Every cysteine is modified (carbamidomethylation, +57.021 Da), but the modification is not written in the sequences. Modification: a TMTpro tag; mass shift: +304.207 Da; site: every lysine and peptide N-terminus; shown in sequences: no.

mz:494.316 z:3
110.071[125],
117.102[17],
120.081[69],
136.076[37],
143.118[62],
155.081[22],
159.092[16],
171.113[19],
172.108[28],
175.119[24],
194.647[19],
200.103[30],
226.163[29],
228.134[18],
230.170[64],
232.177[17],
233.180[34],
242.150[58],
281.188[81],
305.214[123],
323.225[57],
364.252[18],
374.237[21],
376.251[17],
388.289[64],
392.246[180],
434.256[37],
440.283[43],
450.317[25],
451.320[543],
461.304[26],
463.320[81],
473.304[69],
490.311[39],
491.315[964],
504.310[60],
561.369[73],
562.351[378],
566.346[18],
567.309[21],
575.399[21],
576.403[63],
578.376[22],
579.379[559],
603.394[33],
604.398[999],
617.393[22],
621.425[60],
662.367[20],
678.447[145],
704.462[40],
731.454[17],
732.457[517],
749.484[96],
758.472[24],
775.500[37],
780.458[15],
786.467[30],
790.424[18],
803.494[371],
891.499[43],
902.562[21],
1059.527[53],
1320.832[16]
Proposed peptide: SVIQAVQK [60%] or SVLQAVQK [40%]
I/L variants: identical fragment masses.
Precursor neutral mass: 1479.926 Da
Assignments (best match): 143.118 [internal AV-CO] | 171.113 [internal AV] | 172.108 [internal QA-CO] | 200.103 [internal QA] | 226.163 [y(1)++] | 228.134 [internal VQ] | 242.150 [internal IQ] | 305.214 [cleaved tag] | 364.252 [a(1)] | 392.246 [b(1)] | 451.320 [y(1)] | 463.320 [a(2)] | 473.304 [b(2)-H2O] | 491.315 [b(2)] | 561.369 [y(2)-H2O] | 562.351 [y(2)-NH3] | 576.403 [a(3)] | 579.379 [y(2)] | 604.398 [b(3)] | 678.447 [y(3)] | 704.462 [a(4)] | 732.457 [b(4)] | 749.484 [y(4)] | 775.500 [a(5)] | 786.467 [b(5)-NH3] | 803.494 [b(5)] | 902.562 [b(6)]

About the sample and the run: Sample from Rattus norvegicus. Conditions of this sample: material: hippocampus; time: young adult (8 weeks old at start); tmt mix: ethanol gavage and water gavage rats; fraction: 17. Digest: trypsin. The spectra were recorded on Q Exactive HF.